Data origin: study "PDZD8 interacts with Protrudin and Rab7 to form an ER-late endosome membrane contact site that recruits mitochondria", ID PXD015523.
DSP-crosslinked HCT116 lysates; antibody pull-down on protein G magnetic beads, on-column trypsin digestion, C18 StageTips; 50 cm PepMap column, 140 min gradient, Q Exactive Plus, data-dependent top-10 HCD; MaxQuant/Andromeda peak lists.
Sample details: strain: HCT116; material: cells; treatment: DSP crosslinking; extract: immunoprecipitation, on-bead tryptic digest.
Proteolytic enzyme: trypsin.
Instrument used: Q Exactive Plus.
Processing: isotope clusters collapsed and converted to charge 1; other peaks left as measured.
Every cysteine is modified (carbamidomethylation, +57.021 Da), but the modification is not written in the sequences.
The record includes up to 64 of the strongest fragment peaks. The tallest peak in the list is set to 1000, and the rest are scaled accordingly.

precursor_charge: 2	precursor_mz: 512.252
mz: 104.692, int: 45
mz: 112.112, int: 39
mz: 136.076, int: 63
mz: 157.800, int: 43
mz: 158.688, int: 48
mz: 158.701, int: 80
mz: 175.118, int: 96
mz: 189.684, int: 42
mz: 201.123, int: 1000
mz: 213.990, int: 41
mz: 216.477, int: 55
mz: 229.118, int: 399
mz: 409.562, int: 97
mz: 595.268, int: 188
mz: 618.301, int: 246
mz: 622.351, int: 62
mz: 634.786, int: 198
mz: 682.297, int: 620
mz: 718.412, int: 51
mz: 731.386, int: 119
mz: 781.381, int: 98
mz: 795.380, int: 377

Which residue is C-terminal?
Residue: arginine (R).

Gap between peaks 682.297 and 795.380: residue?
Taking the difference yields 113.083, in agreement with leucine or isoleucine (L/I), residue mass 113.084.

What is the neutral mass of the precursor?
Mass (neutral) 1022.489 Da, computed as (m/z − 1.00728) × 2.

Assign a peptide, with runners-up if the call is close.
DLLSM[Oxidation]LCR
Confidence in the match: 0.99

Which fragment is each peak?
ion	m/z
y1 +R	175.118
y4 +M[Oxidation]LC	595.268
y5 +S	682.297
y6 +L	795.380
b2 +DL	229.118
y5-CH4SO	618.301
y6-CH4SO	731.386
a2	201.123

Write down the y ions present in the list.
y1, y4, y5 and y6.